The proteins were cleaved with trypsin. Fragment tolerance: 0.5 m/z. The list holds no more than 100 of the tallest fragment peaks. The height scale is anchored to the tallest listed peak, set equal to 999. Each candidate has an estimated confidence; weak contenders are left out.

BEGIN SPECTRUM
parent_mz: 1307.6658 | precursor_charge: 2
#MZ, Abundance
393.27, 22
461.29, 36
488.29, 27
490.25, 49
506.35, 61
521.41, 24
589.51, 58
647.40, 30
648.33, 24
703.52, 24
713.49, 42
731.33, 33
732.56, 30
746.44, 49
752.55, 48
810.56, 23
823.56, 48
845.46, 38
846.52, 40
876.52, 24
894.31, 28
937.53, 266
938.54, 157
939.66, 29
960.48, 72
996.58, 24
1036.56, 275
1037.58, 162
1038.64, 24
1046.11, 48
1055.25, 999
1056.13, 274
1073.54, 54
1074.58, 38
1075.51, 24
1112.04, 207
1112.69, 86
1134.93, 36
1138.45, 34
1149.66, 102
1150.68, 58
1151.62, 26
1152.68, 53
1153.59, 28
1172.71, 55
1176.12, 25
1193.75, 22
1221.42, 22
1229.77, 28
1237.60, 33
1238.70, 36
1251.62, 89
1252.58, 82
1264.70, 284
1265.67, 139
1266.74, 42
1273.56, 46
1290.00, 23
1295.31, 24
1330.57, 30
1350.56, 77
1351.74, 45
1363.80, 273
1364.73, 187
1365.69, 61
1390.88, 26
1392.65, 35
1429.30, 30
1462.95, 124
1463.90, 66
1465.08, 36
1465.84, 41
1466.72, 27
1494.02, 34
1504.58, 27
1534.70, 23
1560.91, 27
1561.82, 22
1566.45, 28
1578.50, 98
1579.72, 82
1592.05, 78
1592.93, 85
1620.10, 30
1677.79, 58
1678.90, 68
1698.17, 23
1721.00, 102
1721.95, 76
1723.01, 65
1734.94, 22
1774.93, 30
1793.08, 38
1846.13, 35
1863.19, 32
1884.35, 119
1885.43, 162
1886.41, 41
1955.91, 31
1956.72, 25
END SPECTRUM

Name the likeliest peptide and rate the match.
TGAYLPGAYEEVVDIVNAYVLTEK (confident)

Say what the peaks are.
490.25 y4
589.51 y5
752.55 y6
823.56 y7
937.53 y8
1036.56 y9
1149.66 y10
1264.70 y11
1363.80 y12
1462.95 y13
1721.00 y15
1055.25 y19²⁺
1112.04 y20²⁺
393.27 b4
506.35 b5
731.33 b8
1152.68 b11
1251.62 b12
1350.56 b13
1465.84 b14
1578.50 b15
1677.79 b16
488.29 b5-H2O
713.49 b8-H2O
876.52 b9-H2O
1560.91 b15-H2O
1774.93 b17-NH3
703.52 a8
938.54 y8 iso1
1037.58 y9 iso1
1150.68 y10 iso1
1153.59 b11 iso1
1252.58 b12 iso1
1265.67 y11 iso1
1351.74 b13 iso1
1364.73 y12 iso1
1463.90 y13 iso1
1466.72 b14 iso1
1561.82 b15-H2O iso1
1678.90 b16 iso1
1721.95 y15 iso1

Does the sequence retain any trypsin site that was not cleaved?
No, none.

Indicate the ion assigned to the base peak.
mz=1055.25; ion=y19²⁺; description=the last 19 residues (PGAYEEVVDIVNAYVLTEK), charge 2+

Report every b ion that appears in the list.
b4, b5, b8, b11, b12, b13, b14, b15 and b16.

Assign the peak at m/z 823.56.
That peak, m/z 823.56, is y7: the last 7 residues (AYVLTEK), charge 1+.